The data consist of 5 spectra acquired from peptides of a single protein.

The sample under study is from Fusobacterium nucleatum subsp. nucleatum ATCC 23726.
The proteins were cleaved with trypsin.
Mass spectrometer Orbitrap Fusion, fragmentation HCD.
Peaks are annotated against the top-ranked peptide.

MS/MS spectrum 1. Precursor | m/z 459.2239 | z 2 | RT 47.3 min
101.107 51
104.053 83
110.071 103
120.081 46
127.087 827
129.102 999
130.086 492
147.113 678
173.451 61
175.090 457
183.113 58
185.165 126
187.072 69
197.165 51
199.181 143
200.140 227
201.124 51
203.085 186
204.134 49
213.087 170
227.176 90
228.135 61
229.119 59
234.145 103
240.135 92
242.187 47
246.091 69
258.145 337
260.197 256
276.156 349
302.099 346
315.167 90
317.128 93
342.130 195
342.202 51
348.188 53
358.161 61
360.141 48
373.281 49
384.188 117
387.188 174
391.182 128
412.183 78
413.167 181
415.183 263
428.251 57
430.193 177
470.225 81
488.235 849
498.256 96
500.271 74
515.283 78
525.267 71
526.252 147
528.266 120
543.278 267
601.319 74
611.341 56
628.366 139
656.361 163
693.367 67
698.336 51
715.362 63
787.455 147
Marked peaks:
147.113,y1 +K
276.156,y2 +E
391.182,y3 +D
488.235,y4 +P
601.319,y5 +I
715.362,y6 +N
203.085,b2 +AM
317.128,b3 +N
129.102,y1-H2O
130.086,y1-NH3
258.145,y2-H2O
470.225,y4-H2O
698.336,y6-NH3
175.090,a2
342.130,internal PDE
101.107,immonium K
104.053,immonium M
Assignment: AMNIPDEK, 0.99
Probably mixed in: KGEDLIIK, 2+, precursor 458.28. Ions: y2 260.197, b3 315.167, y3 373.281, b4 430.193, b5 543.278, b6 656.361, y7 787.455

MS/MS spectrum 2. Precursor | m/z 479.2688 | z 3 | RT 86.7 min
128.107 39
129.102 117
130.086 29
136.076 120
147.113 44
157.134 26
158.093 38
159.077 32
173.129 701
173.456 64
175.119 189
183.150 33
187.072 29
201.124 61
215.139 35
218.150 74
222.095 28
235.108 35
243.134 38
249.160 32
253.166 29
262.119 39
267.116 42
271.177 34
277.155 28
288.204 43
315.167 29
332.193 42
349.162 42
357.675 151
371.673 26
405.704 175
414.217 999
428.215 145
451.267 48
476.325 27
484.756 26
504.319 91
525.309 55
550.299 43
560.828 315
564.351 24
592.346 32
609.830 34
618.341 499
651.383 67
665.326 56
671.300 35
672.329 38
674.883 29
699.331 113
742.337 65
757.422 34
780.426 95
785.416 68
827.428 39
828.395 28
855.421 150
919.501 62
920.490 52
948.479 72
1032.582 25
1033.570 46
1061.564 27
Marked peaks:
175.119,y1 +R
288.204,y2 +L
451.267,y3 +Y
564.351,y4 +I
651.383,y5 +S
780.426,y6 +E
525.309,y8 2+ +LR
560.828,y9 2+ +A
618.341,y10 2+ +D
674.883,y11 2+ +L
201.124,b2 +SL
785.416,b7
158.093,y1-NH3
271.177,y2-NH3
919.501,y7-NH3
1032.582,y8-NH3
609.830,y10-NH3 2+
855.421,b8-NH3
428.215,b8-NH3 2+
484.756,b9-NH3 2+
173.129,a2
757.422,a7
159.077,internal DA-CO
187.072,internal DA
249.160,internal IY-CO
277.155,internal IY
136.076,immonium Y
Assignment: SLDALRESIYLR, 0.99
Probably mixed in: KYLVVNEIFNAK, 3+, precursor 479.94. Ions: y1 147.113, y2 218.150, y3 332.193, b4 504.319, y5 592.346, y9 1033.570

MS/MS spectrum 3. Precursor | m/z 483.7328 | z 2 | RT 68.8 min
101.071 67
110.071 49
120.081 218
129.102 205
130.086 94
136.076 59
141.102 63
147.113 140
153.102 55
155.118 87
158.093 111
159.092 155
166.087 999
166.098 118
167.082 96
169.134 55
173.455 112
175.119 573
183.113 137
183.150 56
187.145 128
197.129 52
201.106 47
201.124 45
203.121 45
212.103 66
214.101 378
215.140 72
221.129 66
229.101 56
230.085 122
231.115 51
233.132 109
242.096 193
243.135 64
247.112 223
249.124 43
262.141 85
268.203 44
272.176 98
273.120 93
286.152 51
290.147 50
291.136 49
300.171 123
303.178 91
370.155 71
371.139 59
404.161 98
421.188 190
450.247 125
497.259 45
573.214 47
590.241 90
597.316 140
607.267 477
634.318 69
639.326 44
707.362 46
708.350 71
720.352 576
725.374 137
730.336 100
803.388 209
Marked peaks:
175.119,y1 +R
290.147,y2 +D
421.188,y3 +M
607.267,y4 +W
720.352,y5 +I
247.112,b2 +VM[Oxidation]
158.093,y1-NH3
273.120,y2-NH3
404.161,y3-NH3
590.241,y4-NH3
803.388,y6-CH4SO
183.113,b2-CH4SO
229.101,b2-H2O
159.092,immonium W
Assignment: VM[Oxidation]IWMDR, 0.99

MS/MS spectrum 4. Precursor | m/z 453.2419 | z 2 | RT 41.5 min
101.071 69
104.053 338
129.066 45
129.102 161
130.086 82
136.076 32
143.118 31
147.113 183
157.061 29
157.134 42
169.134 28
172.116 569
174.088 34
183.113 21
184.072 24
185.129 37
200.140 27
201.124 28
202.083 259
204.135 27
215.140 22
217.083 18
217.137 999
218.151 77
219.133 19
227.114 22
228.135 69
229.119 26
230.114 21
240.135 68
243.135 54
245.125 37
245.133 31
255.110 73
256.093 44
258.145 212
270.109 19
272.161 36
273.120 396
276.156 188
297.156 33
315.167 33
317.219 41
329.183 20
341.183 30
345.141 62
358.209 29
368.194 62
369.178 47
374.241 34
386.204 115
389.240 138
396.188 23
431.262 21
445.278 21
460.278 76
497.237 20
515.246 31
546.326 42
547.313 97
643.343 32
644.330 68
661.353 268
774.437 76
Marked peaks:
147.113,y1 +K
276.156,y2 +E
389.240,y3 +I
460.278,y4 +A
547.313,y5 +S
661.353,y6 +N
774.437,y7 +I
245.133,b2 +MI
129.102,y1-H2O
130.086,y1-NH3
258.145,y2-H2O
643.343,y6-H2O
644.330,y6-NH3
217.137,a2
157.134,internal AI-CO
174.088,internal NS-CO
184.072,internal NS-H2O
185.129,internal AI
200.140,internal IN-CO
202.083,internal NS
215.140,internal IE-CO
228.135,internal IN
243.135,internal IE
255.110,internal NSA-H2O
272.161,internal SAI
273.120,internal NSA
297.156,internal INS-H2O
315.167,internal INS
386.204,internal INSA
104.053,immonium M
Assignment: MINSAIEK, 0.99
Probably mixed in: GALDTAGVAK, 2+, precursor 451.75. Ions: b2 129.066, y2 218.151, y3 317.219, y4 374.241, y5 445.278, y6 546.326

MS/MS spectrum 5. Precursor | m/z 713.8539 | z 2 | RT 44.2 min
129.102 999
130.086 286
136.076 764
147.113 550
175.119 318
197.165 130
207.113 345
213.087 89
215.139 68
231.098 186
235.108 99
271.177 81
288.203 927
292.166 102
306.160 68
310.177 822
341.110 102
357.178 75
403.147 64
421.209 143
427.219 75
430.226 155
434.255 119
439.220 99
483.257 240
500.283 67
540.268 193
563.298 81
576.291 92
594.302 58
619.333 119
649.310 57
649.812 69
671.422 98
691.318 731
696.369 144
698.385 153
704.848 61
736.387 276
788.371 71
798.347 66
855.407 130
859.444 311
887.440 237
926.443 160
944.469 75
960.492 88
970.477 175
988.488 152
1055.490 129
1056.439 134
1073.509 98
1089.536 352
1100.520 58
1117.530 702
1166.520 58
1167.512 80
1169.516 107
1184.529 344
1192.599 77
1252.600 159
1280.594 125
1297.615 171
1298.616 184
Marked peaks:
147.113,y1 +K
310.177,y2 +Y
439.220,y3 +E
540.268,y4 +T
736.387,y6 +PV
1192.599,y10
235.108,b2 +AY
576.291,b5 +GQR
691.318,b6 +D
788.371,b7 +P
887.440,b8 +V
988.488,b9 +T
1117.530,b10 +E
1280.594,b11 +Y
129.102,y1-H2O
130.086,y1-NH3
292.166,y2-H2O
421.209,y3-H2O
970.477,b9-H2O
207.113,a2
859.444,a8
960.492,a9
1089.536,a10
1252.600,a11
704.848,precursor-H2O 2+
213.087,internal DP
231.098,internal TE
427.219,internal PVTE
136.076,immonium Y
Assignment: AYGQRDPVTEYK, 0.99

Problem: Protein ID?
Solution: Protein translocase subunit SecA (secA, Q8RI93).

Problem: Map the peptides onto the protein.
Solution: AMNIPDEK (263-270), VMIWMDR (613-619), MINSAIEK (632-639), SLDALRESIYLR (787-798), AYGQRDPVTEYK (799-810).

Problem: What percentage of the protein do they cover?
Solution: 47 of its 869 residues (5%).